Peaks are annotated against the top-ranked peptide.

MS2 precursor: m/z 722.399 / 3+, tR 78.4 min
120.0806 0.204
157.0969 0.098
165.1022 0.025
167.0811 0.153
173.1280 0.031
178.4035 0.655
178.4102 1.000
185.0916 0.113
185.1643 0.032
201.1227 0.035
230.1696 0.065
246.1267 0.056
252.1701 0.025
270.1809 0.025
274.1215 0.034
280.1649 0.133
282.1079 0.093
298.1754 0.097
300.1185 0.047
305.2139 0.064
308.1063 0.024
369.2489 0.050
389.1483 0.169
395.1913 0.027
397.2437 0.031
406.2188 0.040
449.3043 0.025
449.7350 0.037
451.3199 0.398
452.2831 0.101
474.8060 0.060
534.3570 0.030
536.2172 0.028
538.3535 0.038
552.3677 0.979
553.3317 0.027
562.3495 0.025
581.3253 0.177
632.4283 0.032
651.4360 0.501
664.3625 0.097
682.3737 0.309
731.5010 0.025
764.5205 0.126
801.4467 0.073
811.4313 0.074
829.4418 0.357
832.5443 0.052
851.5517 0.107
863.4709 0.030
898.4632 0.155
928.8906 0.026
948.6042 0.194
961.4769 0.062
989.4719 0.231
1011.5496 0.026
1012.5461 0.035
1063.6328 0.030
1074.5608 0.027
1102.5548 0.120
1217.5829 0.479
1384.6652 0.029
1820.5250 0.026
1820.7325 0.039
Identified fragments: 451.3199 [y1 +K(+304.21)], 552.3677 [y2 +T], 651.4360 [y3 +V], 764.5205 [y4 +L], 851.5517 [y5 +S], 948.6042 [y6 +P], 474.8060 [y6++], 1063.6328 [y7 +D], 452.2831 [b1 +(+304.21)-F], 581.3253 [b2 +E], 682.3737 [b3 +T], 829.4418 [b4 +F], 989.4719 [b5 +C(+57.02)], 1102.5548 [b6 +L], 1217.5829 [b7 +D], 534.3570 [y2-H2O], 664.3625 [b3-H2O], 811.4313 [b4-H2O], 553.3317 [a2], 801.4467 [a4], 961.4769 [a5], 1074.5608 [a6], 157.0969 [internal PS-CO], 167.0811 [internal PS-H2O], 173.1280 [internal SL-CO], 185.0916 [internal PS], 201.1227 [internal SL], 246.1267 [internal C(+57.02)L-CO], 274.1215 [internal C(+57.02)L], 280.1649 [internal PSL-H2O], 282.1079 [internal DPS-H2O], 298.1754 [internal PSL], 300.1185 [internal DPS], 308.1063 [internal FC(+57.02)], 389.1483 [internal C(+57.02)LD], 397.2437 [internal PSLV], 536.2172 [internal FC(+57.02)LD], 120.0806 [F immonium], 305.2139 [whole tag]
Suggested sequence: (+304.21)-FETFC(+57.02)LDPSLVTK(+304.21) [99%]
PTMs: a TMTpro tag on the N-terminus, carbamidomethylation on C5 and a TMTpro tag on K13
Calculated monoisotopic mass: 2164.1735 Da
Share of listed intensity explained: 70%
Measured neutral mass: 2164.175 Da
Residues the ladder does not order: none

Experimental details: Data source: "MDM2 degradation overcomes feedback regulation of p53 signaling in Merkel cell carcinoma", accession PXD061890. Species: Homo sapiens. Proteins were digested with trypsin. Fragmentation: HCD; instrument: Orbitrap Fusion Lumos.